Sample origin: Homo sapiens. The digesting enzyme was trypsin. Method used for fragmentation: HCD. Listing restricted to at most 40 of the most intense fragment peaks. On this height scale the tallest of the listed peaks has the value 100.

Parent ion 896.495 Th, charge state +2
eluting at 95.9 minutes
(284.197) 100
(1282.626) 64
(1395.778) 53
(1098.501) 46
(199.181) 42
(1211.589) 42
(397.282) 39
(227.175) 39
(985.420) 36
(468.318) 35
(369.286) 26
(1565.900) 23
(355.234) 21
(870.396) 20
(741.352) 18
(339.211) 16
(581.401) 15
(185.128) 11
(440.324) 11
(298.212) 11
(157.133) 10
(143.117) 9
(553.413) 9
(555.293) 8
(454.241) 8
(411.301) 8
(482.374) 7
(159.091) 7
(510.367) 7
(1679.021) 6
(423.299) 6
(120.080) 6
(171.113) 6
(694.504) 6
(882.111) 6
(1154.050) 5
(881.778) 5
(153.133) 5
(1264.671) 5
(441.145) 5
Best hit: ILGILALIDEGETDWK(+6)
Posterior probability: 0.99
PTMs: a heavy SILAC label on K16
Elemental formula: C76[13C]6H132N18O26
Matched intensity: 79%
Bonds covered: 13 of 15
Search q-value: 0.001
Protein: Inorganic pyrophosphatase 2, mitochondrial (PPA2, Q9H2U2)
Species: Homo sapiens
Measured neutral mass: 1790.975 Da
Marked peaks: 143.117 -> internal LG-CO, 153.133 -> y1, 157.133 -> internal LA-CO, 159.091 -> imm. W, 171.113 -> internal LG, 185.128 -> internal LA, 199.181 -> a2, 227.175 -> b2, 284.197 -> b3, 298.212 -> internal ILA, 339.211 -> y2, 355.234 -> internal GILA, 369.286 -> a4, 397.282 -> b4, 411.301 -> internal ILAL, 454.241 -> y3, 482.374 -> a5, 510.367 -> b5, 553.413 -> a6, 555.293 -> y4, 581.401 -> b6, 741.352 -> y6, 870.396 -> y7, 985.420 -> y8, 1098.501 -> y9, 1211.589 -> y10, 1282.626 -> y11